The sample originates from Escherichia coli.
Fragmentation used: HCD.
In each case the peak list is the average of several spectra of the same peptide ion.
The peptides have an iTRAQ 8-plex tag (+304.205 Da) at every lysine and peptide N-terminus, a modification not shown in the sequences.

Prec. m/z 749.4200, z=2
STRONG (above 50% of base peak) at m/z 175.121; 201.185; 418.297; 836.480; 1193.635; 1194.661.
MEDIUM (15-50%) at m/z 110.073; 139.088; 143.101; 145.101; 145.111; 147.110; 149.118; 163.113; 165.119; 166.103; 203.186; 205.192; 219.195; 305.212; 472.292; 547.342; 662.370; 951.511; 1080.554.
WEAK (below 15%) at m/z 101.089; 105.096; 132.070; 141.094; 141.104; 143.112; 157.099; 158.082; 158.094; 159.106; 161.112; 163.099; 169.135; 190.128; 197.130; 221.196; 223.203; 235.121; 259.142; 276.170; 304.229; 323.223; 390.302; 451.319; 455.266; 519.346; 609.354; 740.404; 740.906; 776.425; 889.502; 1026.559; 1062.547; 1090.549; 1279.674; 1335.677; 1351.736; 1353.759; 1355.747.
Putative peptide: IEN[+0.9840]GGLHPVTR
Reliability: 99%
Modifications: deamidation on N3 | Share of listed intensity explained: 50% | Backbone bonds with an ion: 8 of 10 | Taxon: Escherichia coli
Fragment annotation: 110.073 = H immonium | 158.094 = y1-NH3 | 169.135 = int. PV-CO | 175.121 = y1 | 197.130 = int. PV | 235.121 = int. HP | 259.142 = y2-NH3 | 276.170 = y2 | 305.212 = cleaved tag | 390.302 = a1 | 418.297 = b1 | 455.266 = y4-NH3 | 472.292 = y4 | 519.346 = a2 | 547.342 = b2 | 609.354 = y5 | 662.370 = b3 | 740.906 = prec-NH3^2+ | 776.425 = b5 | 836.480 = y8 | 889.502 = b6 | 951.511 = y9 | 1026.559 = b7 | 1062.547 = y10-H2O | 1080.554 = y10